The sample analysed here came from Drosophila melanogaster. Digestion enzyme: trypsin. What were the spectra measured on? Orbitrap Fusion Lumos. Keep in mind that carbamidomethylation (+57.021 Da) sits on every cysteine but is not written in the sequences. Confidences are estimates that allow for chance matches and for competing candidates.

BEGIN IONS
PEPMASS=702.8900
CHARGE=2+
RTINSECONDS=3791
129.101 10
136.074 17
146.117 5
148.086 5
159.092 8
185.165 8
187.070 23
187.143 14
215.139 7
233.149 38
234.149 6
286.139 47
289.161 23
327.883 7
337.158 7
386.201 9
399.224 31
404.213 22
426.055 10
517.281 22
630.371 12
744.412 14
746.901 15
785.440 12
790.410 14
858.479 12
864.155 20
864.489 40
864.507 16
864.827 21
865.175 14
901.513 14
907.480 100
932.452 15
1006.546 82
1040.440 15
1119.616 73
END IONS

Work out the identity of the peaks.
404.213: y3 +EQK, 630.371: y5 +LL, 744.412: y6 +N, 907.480: y7 +Y, 1006.546: y8 +V, 1119.616: y9 +L, 187.070: b2 +DA, 286.139: b3 +V, 399.224: b4 +L, 129.101: y1-H2O, 386.201: y3-H2O, 136.074: imm(Y)

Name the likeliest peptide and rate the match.
DAVLVYNLLEQK - 0.99

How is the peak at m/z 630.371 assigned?
The peak at m/z 630.371 belongs to y5, i.e. the last 5 residues (LLEQK), charge 1+.

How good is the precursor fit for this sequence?
The deviation from the calculated m/z of 702.8903 is -0.4 ppm.

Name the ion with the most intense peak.
Peak at m/z 907.480, assigned y7: the last 7 residues (YNLLEQK), charge 1+.

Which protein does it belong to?
Small ribosomal subunit protein mS39 (Ptcd3, A1Z9A8), residues 148 to 159.